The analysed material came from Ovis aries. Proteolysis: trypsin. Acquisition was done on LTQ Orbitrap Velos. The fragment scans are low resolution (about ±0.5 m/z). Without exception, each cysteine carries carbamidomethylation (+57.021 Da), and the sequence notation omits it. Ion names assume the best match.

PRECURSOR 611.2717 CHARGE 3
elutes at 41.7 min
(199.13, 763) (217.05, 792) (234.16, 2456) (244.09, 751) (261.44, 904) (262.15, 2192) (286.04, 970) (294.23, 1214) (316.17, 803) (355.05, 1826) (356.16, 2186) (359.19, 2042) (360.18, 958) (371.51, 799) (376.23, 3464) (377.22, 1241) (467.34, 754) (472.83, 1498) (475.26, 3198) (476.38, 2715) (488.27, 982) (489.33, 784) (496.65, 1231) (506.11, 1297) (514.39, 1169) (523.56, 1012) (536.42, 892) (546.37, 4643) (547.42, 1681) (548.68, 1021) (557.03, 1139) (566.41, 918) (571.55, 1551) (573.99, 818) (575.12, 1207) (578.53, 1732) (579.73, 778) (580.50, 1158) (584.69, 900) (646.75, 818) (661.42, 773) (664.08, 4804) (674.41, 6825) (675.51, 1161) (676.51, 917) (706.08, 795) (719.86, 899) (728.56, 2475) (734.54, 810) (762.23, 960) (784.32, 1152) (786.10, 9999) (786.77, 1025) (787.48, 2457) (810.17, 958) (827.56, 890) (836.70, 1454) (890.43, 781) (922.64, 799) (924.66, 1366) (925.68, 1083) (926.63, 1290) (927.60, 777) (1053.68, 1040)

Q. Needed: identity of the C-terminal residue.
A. Arginine, i.e. R.

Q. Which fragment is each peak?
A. a2 = 234.16, b2-H2O = 244.09, b2 = 262.15, b3-H2O or y3-NH3 = 359.19, y3 = 376.23, y4 = 475.26, b4 = 506.11, b8-H2O++ = 514.39, b8++ = 523.56, y5 = 546.37, y5 13C = 547.42, y11++ = 664.08, y6 = 674.41, y6 13C = 675.51, y12++ = 728.56, y13++ = 786.10, y7 = 787.48, y14++ = 836.70, b7-H2O = 890.43, y8 = 924.66, y9 = 1053.68

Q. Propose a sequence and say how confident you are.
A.
- CTDESWEHLQAVSNR - 99%

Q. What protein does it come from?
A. Apolipoprotein F-like (JEQ12_014597, A0A836D4A6), residues 194 to 208; the same sequence is also encoded elsewhere (other genes: 1).

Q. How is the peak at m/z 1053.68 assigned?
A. m/z 1053.68 is labelled y9, which refers to the last 9 residues (EHLQAVSNR), charge 1+.

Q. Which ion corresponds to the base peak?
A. Ion y13++ is the peak at m/z 786.10: the last 13 residues (DESWEHLQAVSNR), charge 2+.